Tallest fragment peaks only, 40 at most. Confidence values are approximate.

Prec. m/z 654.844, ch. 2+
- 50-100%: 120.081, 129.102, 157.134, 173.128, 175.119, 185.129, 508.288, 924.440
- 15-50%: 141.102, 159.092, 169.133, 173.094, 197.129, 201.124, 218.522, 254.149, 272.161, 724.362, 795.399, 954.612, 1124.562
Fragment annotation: 173.13: IS-CO internal; 157.13: a2; 508.29: y4; 175.12: y1; 924.44: y8; 185.13: b2; 795.40: y7; 1124.56: y10; 201.12: IS internal; 254.15: b3-H2O; 272.16: b3; 724.36: y6; 173.09: AT internal
Best candidate: AISLEATDYAVR (confidence 99%)
Elemental formula: C57H93N15O20 | Monoisotopic mass: 1307.6721 Da | Bonds covered: 7 of 11 | Precursor neutral mass: 1307.673 Da

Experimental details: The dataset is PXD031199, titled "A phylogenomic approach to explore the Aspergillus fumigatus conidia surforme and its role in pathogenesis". Conditions of this sample: material: conidial surface peptides (trypsin shaving); medium: potato dextrose agar. Proteins were cut into peptides with trypsin. The peptides were measured on Q Exactive HF.